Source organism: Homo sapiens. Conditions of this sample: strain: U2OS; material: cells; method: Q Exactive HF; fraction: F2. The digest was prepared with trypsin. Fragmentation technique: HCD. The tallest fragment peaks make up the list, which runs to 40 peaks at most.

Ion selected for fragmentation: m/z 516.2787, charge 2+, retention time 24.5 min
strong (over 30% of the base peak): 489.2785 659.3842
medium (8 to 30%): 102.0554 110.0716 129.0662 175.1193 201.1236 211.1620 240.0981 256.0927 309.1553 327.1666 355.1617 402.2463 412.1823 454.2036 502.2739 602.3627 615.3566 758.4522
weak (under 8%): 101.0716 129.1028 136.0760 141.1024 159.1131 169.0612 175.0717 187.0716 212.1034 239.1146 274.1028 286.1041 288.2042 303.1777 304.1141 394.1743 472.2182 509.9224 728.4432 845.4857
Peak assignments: {"imm(Q)": 101.0716, "a(1)": 102.0554, "b(2)-H2O": 169.0612, "y(1)": 175.1193, "b(2)": 187.0716, "int(LS)": 201.1236, "b(3)-H2O": 256.0927, "b(3)": 274.1028, "y(2)": 303.1777, "b(4)-H2O": 355.1617, "y(3)": 402.2463, "b(5)-H2O": 412.1823, "y(4)": 489.2785, "y(5)": 602.3627, "y(6)": 659.3842, "y(7)": 758.4522, "y(8)": 845.4857}
Likeliest peptide: EGSVGLSVQR (0.99)
PTMs: none | Molecular formula: C42H74N14O16 | Calculated mass: 1030.5407 Da | Protein: Cell division cycle 7-related protein kinase (CDC7, O00311) | Location: 275-284 | Taxon: Homo sapiens | Neutral mass: 1030.543 Da